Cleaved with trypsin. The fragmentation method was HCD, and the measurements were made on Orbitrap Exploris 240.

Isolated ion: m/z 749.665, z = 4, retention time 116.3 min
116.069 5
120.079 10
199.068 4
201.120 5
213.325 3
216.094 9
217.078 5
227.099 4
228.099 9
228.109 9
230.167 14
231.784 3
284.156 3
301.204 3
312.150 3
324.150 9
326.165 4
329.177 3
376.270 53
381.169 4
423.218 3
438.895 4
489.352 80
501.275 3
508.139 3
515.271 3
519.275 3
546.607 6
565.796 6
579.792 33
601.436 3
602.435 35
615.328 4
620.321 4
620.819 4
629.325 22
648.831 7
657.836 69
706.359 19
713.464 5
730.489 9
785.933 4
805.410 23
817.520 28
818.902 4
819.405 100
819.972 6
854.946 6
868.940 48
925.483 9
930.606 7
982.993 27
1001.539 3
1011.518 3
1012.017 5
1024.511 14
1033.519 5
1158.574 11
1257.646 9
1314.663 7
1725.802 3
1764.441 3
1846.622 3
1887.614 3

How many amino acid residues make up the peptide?
Length: 24 residues.

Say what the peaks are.
* 376.270 = y1 +K(tmt)
* 489.352 = y2 +L
* 602.435 = y3 +L
* 730.489 = y4 +Q
* 817.520 = y5 +S
* 930.606 = y6 +L
* 301.204 = b1 +(tmt)-A
* 515.271 = b8^2+
* 1158.574 = b9 +E
* 579.792 = b9^2+
* 1257.646 = b10 +V
* 629.325 = b10^2+
* 1314.663 = b11 +G
* 657.836 = b11^2+
* 706.359 = b12^2+ +P
* 819.405 = b14^2+ +PE
* 868.940 = b15^2+ +V
* 925.483 = b16^2+ +L
* 982.993 = b17^2+ +D
* 1033.519 = b18^2+ +T
* 713.464 = y4-NH3
* 1011.518 = b8-H2O
* 620.321 = b10-H2O^2+
* 648.831 = b11-H2O^2+
* 1024.511 = b18-H2O^2+
* 199.068 = internal DT-H2O
* 201.120 = internal LS
* 216.094 = internal SQ
* 217.078 = internal DT
* 227.099 = internal PE
* 324.150 = internal PPE
* 326.165 = internal PEV
* 329.177 = internal LSQ
* 381.169 = internal GPPE
* 423.218 = internal PPEV
* 230.167 = whole tag
* 620.819 = b10-H2O^2+ isotope

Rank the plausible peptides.
(tmt)-ATGRDEGLEVGPPEVLDTLSQLLK(tmt) (secure)

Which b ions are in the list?
b1, b8, b9, b10, b11, b12, b14, b15, b16, b17 and b18.

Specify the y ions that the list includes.
y1, y2, y3, y4, y5 and y6.

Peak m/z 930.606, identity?
m/z 930.606 is due to y6, that is, the last 6 residues (LSQLLK), charge 1+.